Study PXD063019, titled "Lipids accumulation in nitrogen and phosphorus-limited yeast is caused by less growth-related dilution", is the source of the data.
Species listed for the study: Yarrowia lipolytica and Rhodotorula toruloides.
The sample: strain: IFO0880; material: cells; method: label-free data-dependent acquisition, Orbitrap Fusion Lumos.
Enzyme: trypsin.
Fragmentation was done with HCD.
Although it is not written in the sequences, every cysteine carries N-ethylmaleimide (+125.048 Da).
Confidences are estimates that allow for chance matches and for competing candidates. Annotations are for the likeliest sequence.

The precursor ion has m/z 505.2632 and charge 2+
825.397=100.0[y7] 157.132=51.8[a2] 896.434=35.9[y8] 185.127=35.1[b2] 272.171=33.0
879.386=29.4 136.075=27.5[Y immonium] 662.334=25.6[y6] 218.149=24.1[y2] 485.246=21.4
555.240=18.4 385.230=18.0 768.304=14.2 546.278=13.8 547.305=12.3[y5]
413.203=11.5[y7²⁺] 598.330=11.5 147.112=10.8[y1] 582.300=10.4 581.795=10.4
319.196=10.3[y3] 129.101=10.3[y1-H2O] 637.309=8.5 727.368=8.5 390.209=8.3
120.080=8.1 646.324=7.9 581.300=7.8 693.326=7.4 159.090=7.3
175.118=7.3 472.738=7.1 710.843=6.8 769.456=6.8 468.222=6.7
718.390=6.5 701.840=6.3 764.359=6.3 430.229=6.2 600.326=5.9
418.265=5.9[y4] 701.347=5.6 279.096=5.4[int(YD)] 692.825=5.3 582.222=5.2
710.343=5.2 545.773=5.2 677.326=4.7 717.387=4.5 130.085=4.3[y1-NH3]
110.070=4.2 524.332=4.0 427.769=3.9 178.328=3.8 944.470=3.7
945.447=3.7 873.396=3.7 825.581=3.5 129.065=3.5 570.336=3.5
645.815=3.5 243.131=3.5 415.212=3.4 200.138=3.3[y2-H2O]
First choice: LAYDEVTAK
Probability: 99%
Competing matches: none in contention
Molecular formula: C45H72N10O16
Theoretical neutral mass: 1008.5128 Da
Mass error: -0.9 ppm
Intensity explained: 49%
Backbone bonds with an ion: 8 of 8